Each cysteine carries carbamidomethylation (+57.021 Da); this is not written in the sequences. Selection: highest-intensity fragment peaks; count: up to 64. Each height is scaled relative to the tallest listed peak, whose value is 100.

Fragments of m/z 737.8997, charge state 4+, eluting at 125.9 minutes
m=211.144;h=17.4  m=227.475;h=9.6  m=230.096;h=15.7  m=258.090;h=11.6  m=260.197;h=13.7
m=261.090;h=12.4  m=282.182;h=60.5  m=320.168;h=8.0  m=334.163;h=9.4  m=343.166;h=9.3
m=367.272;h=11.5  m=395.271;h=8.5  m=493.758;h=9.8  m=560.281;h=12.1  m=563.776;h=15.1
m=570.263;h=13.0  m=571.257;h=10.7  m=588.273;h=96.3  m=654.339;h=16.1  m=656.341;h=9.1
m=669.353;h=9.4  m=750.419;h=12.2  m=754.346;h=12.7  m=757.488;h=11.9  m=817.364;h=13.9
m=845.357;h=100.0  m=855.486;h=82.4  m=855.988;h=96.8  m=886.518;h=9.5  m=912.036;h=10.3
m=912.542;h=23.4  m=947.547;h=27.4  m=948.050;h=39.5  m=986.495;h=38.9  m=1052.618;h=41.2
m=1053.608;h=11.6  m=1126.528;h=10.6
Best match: DRTGGTPCPIALPIGAEDKLEGIVDLIK
Chance of being right: 90%
PTMs: only the fixed ones; Molecular formula: C129H218N34O42S; Monoisotopic mass: 2947.5689 Da; Error: +0.3 ppm; Matched intensity: 79%; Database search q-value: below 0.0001; Protein's organism: Paracoccus denitrificans; Measured neutral mass: 2947.570 Da
Fragment annotation:
845.357,b8
855.988,y16²⁺+i
588.273,b6
855.486,y16²⁺
282.182,int PIA
1052.618,y20²⁺
948.050,y18²⁺+i
947.547,y18²⁺
211.144,int PI
230.096,int PC-CO
563.776,b11²⁺
817.364,a8
260.197,y2
570.263,b6-H2O
750.419,y14²⁺
560.281,a6
757.488,y7
258.090,int PC
1126.528,b11
912.036,y17²⁺
886.518,y8
334.163,b7-H2O²⁺
343.166,b7²⁺

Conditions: The sample was sourced from Paracoccus denitrificans PD1222. Recorded for this sample: strain: PD1222; material: cells; time: mid-exponential phase; extract: SDS lysate, tryptic peptides (SP3). The proteins were cleaved with trypsin. MS/MS acquired on Q Exactive.